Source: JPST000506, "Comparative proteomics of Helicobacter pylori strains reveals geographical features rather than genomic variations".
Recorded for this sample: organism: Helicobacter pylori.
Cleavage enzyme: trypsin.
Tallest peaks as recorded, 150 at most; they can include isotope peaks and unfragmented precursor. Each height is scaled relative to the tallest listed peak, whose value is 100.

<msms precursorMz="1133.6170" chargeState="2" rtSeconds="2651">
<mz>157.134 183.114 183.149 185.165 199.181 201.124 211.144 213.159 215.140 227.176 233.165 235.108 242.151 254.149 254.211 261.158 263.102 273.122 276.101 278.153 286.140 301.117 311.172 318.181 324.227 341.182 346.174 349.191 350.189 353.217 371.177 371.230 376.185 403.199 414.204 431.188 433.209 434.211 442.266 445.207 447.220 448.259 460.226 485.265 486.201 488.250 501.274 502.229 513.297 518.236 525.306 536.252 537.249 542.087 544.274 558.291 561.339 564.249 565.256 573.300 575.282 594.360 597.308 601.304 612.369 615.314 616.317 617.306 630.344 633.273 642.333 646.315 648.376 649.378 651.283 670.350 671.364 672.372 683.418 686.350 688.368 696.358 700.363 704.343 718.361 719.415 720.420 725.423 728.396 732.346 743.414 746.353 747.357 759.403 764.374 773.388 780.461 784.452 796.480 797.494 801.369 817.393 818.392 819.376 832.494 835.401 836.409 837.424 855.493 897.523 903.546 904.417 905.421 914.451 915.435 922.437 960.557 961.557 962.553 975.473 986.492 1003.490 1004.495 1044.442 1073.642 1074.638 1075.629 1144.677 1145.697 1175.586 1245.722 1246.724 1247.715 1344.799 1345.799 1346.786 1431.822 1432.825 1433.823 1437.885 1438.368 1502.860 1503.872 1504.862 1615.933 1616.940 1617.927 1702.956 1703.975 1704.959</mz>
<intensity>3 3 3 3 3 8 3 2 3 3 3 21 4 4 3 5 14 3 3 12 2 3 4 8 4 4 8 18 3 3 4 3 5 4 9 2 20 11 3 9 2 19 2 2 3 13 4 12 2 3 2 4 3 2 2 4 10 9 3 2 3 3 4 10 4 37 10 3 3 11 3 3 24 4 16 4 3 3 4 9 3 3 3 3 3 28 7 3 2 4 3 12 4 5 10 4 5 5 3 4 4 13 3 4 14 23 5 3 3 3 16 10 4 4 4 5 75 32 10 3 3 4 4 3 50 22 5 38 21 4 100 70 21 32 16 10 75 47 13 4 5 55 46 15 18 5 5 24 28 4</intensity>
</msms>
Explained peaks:
278.153  y2
349.191  y3
448.259  y4
561.339  y5
648.376  y6
719.415  y7
832.494  y8
903.546  y9
960.557  y10
1073.642  y11
1144.677  y12
1245.722  y13
1344.799  y14
1431.822  y15
1502.860  y16
1615.933  y17
1702.956  y18
263.102  b2
376.185  b3
433.209  b4
564.249  b5
651.283  b6
764.374  b7
835.401  b8
922.437  b9
743.414  y16-NH3(2+)
633.273  b6-H2O
746.353  b7-H2O
817.393  b8-H2O
904.417  b9-H2O
1003.490  b10-H2O
1175.586  b12-H2O
235.108  a2
536.252  a5
183.114  internal SL-H2O
185.165  internal LV-CO
201.124  internal SL
213.159  internal LV
233.165  internal FL-CO
242.151  internal AIG
261.158  internal FL
276.101  internal GMS
318.181  internal FLG
371.230  internal LASV
403.199  internal MSLA
434.211  b4 M+1
565.256  b5 M+1
649.378  y6 M+1
720.420  y7 M+1
747.357  b7-H2O M+1
818.392  b8-H2O M+1
836.409  b8 M+1
905.421  b9-H2O M+1
961.557  y10 M+1
962.553  y10 M+2
1004.495  b10-H2O M+1
1074.638  y11 M+1
1246.724  y13 M+1
1345.799  y14 M+1
1432.825  y15 M+1
1433.823  y15 M+2
1503.872  y16 M+1
1616.940  y17 M+1
ID: DFLGMSLASVTAIGAIASLVAMK
Match confidence: 99%
PTMs: none
Theoretical neutral mass: 2265.2113 Da
Precursor neutral mass: 2265.219 Da